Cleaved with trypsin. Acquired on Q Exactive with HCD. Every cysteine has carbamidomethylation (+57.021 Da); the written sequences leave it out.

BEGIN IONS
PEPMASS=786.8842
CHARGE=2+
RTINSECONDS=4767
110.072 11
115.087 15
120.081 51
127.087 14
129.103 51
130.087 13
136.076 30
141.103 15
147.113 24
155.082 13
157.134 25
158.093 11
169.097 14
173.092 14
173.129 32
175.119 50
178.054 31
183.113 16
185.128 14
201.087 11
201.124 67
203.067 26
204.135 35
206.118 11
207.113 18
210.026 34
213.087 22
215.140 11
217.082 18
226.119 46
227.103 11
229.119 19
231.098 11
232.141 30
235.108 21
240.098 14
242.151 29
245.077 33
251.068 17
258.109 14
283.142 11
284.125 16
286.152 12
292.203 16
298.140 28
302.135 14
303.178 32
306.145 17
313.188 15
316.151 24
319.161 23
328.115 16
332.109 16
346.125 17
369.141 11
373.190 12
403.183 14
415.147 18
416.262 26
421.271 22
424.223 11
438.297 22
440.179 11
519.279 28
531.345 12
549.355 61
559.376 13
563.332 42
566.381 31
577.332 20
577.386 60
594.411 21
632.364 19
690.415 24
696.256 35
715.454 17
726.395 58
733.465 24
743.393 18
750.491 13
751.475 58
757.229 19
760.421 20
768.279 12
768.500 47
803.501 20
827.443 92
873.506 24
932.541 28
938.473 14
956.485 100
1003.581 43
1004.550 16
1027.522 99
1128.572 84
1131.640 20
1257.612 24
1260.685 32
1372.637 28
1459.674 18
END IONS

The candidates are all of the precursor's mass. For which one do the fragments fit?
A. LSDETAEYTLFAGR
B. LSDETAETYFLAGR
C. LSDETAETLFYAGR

Best fit: B
Matches among the b and y ions: 13 for A, 15 for B and 13 for C.

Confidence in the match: 99%
Identified fragments: 120.081: Imm-F | 136.076: Imm-Y | 158.093: y1-NH3 | 173.129: a2 | 175.119: y1 | 183.113: b2-H2O | 201.124: b2 | 232.141: y2 | 242.151: internal LAG | 284.125: internal ETA-H2O | 286.152: y3-NH3 | 298.140: b3-H2O | 302.135: internal ETA | 303.178: y3 | 316.151: b3 | 328.115: internal DET-H2O | 332.109: internal SDE | 346.125: internal DET | 403.183: internal TAET | 416.262: y4 | 424.223: internal YFL | 563.332: y5 | 726.395: y6 | 827.443: y7 | 938.473: y8-H2O | 956.485: y8 | 1027.522: y9 | 1128.572: y10 | 1257.612: y11 | 1372.637: y12 | 1459.674: y13